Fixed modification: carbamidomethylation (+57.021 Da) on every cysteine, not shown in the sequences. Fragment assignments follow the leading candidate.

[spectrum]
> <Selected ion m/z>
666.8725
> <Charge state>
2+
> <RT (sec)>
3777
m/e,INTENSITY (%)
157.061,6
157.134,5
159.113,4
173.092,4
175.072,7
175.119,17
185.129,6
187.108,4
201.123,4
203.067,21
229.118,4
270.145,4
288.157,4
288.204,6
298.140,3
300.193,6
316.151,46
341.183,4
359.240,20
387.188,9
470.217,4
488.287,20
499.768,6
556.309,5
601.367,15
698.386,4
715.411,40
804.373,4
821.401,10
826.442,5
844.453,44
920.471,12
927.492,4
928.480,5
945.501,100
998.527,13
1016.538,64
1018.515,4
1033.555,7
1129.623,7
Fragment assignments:
y1 +R: 175.12
y7: 821.40
y8 +V: 920.47
y9 +L: 1033.56
b2 +SV: 187.11
b3 +L: 300.19
y7-NH3: 804.37
a2: 159.11
Putative IDs:
- SVLLVEDSTLTR	fairly confident
Monoisotopic mass: 1331.7296 Da | Precursor error: +0.6 ppm | Share of listed intensity explained: 12% | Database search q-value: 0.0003
Probable co-eluting peptide: SDLATENLEALR (2+, m/z 666.34): b2 203.07, y2 288.20, b3 316.15, y3 359.24, b4 387.19, y4 488.29, y5 601.37, y6 715.41, y7 844.45, y8 945.50, y9 1016.54, y10 1129.62

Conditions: The origin of the sample is Moorella thermoacetica ATCC 39073. Sample conditions: strain: ATCC 39073. The proteins had been digested by trypsin. Recorded with HCD fragmentation (instrument: Orbitrap Fusion Lumos).